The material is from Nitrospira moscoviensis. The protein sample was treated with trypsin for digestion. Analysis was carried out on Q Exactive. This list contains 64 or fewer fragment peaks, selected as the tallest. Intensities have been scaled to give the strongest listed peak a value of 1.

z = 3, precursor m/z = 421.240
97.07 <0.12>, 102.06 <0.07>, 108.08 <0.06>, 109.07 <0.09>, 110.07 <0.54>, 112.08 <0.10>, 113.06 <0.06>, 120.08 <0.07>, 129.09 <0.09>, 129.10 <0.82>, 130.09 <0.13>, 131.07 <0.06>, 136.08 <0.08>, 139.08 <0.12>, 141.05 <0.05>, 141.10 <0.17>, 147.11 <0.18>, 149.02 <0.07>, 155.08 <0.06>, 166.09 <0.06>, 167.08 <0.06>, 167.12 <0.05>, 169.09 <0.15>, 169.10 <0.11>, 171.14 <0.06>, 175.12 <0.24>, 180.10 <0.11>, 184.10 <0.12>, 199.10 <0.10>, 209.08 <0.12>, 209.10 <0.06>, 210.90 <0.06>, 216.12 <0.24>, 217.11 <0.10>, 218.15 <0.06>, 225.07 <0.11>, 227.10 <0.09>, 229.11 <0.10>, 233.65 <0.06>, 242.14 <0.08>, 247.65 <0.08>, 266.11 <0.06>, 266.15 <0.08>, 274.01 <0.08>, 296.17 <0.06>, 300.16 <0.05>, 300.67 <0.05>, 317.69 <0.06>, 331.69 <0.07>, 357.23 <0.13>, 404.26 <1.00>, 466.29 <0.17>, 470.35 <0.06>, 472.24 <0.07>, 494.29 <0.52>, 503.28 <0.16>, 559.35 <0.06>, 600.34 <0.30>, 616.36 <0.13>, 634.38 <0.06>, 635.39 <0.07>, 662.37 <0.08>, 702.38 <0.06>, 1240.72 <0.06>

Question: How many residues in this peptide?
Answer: Length: 12 residues.

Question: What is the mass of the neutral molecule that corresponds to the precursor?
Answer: Neutral mass = 3 × (m/z − 1.00728) = 1260.698 Da.

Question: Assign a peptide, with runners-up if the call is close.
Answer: RTVHPAPPASTK
How sure: 0.99

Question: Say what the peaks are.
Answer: y1-H2O 129.10 | imm H 110.07 | b4 494.29 | y6 600.34 | y1 147.11 | a4 466.29 | y5 503.28 | y1-NH3 130.09 | b3 357.23 | b4++ 247.65 | int PAP 266.15 | b6++ 331.69 | b5++ 296.17 | y6++ 300.67

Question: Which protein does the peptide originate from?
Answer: Putative monohem cytochrome c (NITMOv2_3641, A0A0K2GGE8), residues 172 to 183.

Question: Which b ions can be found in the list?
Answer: b3, b4, b5 and b6.